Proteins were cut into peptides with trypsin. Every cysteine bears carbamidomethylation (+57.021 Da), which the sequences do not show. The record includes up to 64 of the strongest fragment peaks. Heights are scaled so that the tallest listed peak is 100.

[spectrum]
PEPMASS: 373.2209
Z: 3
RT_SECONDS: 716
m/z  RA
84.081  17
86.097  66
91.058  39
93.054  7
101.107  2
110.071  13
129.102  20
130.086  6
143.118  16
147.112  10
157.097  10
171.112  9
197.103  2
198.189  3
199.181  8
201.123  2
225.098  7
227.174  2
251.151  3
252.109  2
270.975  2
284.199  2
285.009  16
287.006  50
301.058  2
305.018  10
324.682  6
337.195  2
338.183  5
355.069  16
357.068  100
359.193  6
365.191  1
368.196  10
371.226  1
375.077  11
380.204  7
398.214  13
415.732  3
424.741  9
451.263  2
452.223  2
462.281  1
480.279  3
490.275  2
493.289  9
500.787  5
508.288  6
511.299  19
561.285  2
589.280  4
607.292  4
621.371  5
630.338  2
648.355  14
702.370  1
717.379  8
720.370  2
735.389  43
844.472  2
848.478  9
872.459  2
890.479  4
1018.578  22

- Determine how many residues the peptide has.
  Length: 11 residues.

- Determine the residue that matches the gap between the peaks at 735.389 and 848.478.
  Gap 113.089: leucine or isoleucine (L/I), residue mass 113.084.

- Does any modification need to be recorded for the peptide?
  No, there is none to report.

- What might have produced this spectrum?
  VGLISHIGGHK
Match confidence: 99%
Next best: nothing close

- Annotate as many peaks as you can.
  [(84.081, "immonium K-NH3"), (86.097, "immonium L/I"), (101.107, "immonium K"), (110.071, "immonium H"), (129.102, "a2"), (130.086, "y1-NH3"), (143.118, "GL-CO internal"), (147.112, "y1"), (157.097, "b2"), (171.112, "GL internal"), (197.103, "SH-CO internal"), (199.181, "LI-CO internal"), (201.123, "IS internal"), (225.098, "SH internal"), (227.174, "LI internal"), (251.151, "HI internal"), (252.109, "GGH internal"), (284.199, "GLI internal"), (324.682, "y6(2+)"), (338.183, "ISH internal"), (359.193, "y7-H2O(2+)"), (365.191, "HIGG internal"), (368.196, "y7(2+)"), (371.226, "GLIS internal"), (380.204, "y4-H2O"), (398.214, "y4"), (415.732, "y8-H2O(2+)"), (424.741, "y8(2+)"), (451.263, "LISH internal"), (500.787, "y10-H2O(2+)"), (511.299, "y5"), (648.355, "y6"), (717.379, "y7-H2O"), (735.389, "y7"), (848.478, "y8"), (1018.578, "y10")]

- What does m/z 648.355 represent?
  The identity of the m/z 648.355 peak is y6: the last 6 residues (HIGGHK), charge 1+.

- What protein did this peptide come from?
  Altered inheritance of mitochondria protein 32 (SMACR_02662, A0A8S9A3H5), residues 289 to 299.

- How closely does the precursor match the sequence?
  Using the theoretical m/z of 373.2207, one obtains an error of +0.4 ppm.